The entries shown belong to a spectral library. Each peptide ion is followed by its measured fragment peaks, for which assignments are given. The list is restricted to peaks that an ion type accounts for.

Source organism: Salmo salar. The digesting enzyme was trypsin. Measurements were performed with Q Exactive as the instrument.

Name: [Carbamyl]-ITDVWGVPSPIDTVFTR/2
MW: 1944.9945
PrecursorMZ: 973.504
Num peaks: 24
157.10 160 b1
175.12 23 y1
201.12 23 internal-TV
217.08 45 internal-TD
240.13 43 b2-H2O
258.14 44 b2
316.15 61 internal-TDV
343.17 16 internal-VWG
355.16 172 b3-H2O
373.17 404 b3
423.23 22 y3
429.23 16 internal-IDTV
444.25 81 a4
472.24 251 b4
623.35 224 y5
658.31 72 b5
715.34 158 b6
948.51 44 y8
1114.59 50 y10-H2O
1132.60 999 y10
1231.66 50 y11
1271.67 17 y12-NH3
1288.69 196 y12
1474.77 116 y13
Probability correct: 0.90

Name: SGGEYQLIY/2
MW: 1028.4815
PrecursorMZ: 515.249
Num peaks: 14
182.08 999 y1
244.09 147 internal-GGE
295.17 103 y2
313.11 157 b4-H2O
331.12 332 b4
350.13 93 internal-GEY
466.20 120 a5
476.18 153 b5-H2O
494.19 237 b5
604.24 131 b6-H2O
622.25 150 b6
717.32 64 b7-H2O
735.33 141 b7
828.42 29 y6
Probability correct: 0.99

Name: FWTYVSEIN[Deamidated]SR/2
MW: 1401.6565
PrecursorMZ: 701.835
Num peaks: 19
159.09 114 Imm-W
245.13 56 y2-NH3
262.15 999 y2
265.12 44 internal-TY
306.16 196 a2
334.15 171 b2
364.19 30 internal-TYV
377.18 122 y3
417.19 57 b3-H2O
435.20 44 b3
490.26 74 y4
580.26 23 b4-H2O
619.30 34 y5
706.34 186 y6
805.40 104 y7
968.47 115 y8
1051.51 18 y9-H2O
1069.52 224 y9
1255.60 14 y10
Probability correct: 0.99

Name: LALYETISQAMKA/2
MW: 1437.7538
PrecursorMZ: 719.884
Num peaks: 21
157.13 431 a2
185.13 999 b2
218.15 389 y2
287.13 307 internal-SQA
293.11 261 internal-YE
298.21 312 b3
349.19 202 y3
406.20 113 internal-LYE
418.17 111 internal-SQAM
420.23 149 y4
477.23 92 internal-ALYE
531.26 92 y5-NH3
548.28 63 y5
635.32 433 y6
673.35 70 b6-H2O
748.39 231 y7
849.44 569 y8
960.48 127 y9-H2O
978.49 470 y9
1141.55 357 y10
1254.63 111 y11
Probability correct: 0.99